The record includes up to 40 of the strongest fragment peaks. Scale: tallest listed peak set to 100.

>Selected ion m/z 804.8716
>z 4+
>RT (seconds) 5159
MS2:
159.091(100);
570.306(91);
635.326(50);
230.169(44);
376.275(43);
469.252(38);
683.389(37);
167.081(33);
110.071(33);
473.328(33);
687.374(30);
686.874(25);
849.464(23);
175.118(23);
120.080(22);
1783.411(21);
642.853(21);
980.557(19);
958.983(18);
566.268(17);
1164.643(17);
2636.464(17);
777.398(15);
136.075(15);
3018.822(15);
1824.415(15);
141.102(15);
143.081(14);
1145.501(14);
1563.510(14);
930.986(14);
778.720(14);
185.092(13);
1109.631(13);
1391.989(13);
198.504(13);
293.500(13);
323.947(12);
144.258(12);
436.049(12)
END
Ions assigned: 110.071 H immonium, 143.081 internal AA, 159.091 W immonium, 167.081 internal PS-H2O, 175.118 y1, 185.092 internal PS, 230.169 whole tag, 469.252 y5-H3PO4, 570.306 b4, 683.389 b5, 686.874 b12++, 687.374 b12++ isotope, 849.464 b7-H2O, 980.557 b8, 1164.643 b10
Hits: {"(+229.16)-AGPDLPSLPSHALEDEGWAAAAPS(+79.97)PGS(+79.97)AR": "very likely"}
PTMs: a TMT 6/10/11-plex tag on the N-terminus, phosphorylation on S24 and phosphorylation on S27; Calculated monoisotopic mass: 3215.4529 Da; Matched intensity: 54%; From protein: Cdc42 effector protein 4 (CDC42EP4, Q9H3Q1); Residues: 269-297; Organism: Homo sapiens; Observed mass: 3215.457 Da; Stretches of unproven order: A1-D4, P6-L8, P9-S10, H11-A12, L13-A28

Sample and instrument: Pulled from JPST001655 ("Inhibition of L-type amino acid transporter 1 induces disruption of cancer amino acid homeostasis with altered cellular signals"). The sample was taken from Homo sapiens. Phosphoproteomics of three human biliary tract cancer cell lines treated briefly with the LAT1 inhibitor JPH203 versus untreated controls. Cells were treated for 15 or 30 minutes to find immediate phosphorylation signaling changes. Conditions of this sample: material: biliary tract cancer cells; strain: KKU-100; time: 30 min; extract: Fe(III)-IMAC phosphopeptide enrichment. Peptides were generated by digestion with trypsin. Instrument for these spectra: Q Exactive.